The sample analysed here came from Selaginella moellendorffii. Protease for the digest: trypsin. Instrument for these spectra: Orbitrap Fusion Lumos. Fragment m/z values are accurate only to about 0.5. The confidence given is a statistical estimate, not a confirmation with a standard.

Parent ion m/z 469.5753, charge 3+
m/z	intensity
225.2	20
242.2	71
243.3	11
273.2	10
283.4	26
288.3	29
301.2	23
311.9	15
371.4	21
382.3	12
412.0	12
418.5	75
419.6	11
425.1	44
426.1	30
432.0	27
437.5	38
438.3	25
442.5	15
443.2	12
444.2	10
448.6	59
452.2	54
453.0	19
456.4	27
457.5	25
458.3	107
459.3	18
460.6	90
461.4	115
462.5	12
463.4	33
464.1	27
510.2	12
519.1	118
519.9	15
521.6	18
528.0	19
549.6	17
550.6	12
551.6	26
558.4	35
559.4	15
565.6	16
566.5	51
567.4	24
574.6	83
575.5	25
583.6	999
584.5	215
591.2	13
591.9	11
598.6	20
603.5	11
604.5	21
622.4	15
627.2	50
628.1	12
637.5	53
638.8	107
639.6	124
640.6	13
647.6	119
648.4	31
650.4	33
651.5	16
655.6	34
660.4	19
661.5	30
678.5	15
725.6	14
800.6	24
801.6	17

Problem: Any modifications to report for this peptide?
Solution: Yes. On the peptide: oxidation on M11.

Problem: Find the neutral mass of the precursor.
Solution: 1405.704 Da; that is (m/z − 1.00728) times 3.

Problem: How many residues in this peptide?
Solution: Residue count: 12.

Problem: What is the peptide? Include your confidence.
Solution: LQESTPGKPFM(ox)R (0.90)

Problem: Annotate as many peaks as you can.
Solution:
* 242.2 = b2
* 371.4 = b3
* 425.1 = y7(2+)
* 458.3 = b4
* 459.3 = b4 13C
* 519.1 = y9(2+)
* 566.5 = y4
* 567.4 = y4 13C
* 574.6 = y10-18(2+)
* 583.6 = y10(2+)
* 638.8 = y11-18(2+) or y11-17(2+)
* 647.6 = y11(2+)

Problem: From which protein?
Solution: AIG1-type G domain-containing protein (SELMODRAFT_182672, D8SU20), residues 442 to 453; number of other genes with the same peptide: 1.